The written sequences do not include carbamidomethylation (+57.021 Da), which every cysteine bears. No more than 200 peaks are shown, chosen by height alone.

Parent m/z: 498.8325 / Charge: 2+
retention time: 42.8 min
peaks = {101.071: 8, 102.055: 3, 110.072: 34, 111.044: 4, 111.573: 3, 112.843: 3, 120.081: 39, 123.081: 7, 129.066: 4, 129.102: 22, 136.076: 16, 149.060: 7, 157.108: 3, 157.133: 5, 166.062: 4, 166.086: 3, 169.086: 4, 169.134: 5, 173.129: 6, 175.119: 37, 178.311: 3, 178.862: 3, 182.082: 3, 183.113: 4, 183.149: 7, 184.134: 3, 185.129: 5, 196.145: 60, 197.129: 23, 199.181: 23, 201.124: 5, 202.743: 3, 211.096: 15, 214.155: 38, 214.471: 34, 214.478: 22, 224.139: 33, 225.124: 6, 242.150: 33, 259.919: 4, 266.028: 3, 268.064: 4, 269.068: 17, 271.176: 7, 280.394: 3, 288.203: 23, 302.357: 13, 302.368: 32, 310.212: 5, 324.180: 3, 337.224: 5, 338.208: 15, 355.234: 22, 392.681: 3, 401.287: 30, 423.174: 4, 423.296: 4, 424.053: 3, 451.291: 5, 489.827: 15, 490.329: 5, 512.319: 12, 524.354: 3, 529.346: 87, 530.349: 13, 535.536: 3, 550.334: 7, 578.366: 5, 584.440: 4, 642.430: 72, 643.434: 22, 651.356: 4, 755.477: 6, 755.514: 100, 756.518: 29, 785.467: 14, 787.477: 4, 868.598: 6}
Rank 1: QLLIQILR, secure, 99%
Theoretical neutral mass: 995.6492 Da
Matched intensity: 55%
Order not fixed by the main ion series: none
Ions assigned:
101.071: a1
157.108: y1-H2O
175.119: y1
214.155: a2
224.139: b2-H2O
225.124: b2-NH3
242.150: b2
271.176: y2-NH3
288.203: y2
337.224: b3-H2O
338.208: b3-NH3
355.234: b3
401.287: y3
451.291: b4-NH3
489.827: prec-H2O 2+
490.329: prec-H2O 2+ M+1
512.319: y4-NH3
529.346: y4
530.349: y4 M+1
578.366: b5-H2O
642.430: y5
643.434: y5 M+1
755.514: y6
756.518: y6 M+1
868.598: y7

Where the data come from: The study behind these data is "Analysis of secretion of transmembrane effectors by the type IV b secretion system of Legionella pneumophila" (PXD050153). Organism(s): Legionella pneumophila. Cleavage enzyme: trypsin. Instrument and fragmentation method: Q Exactive, HCD.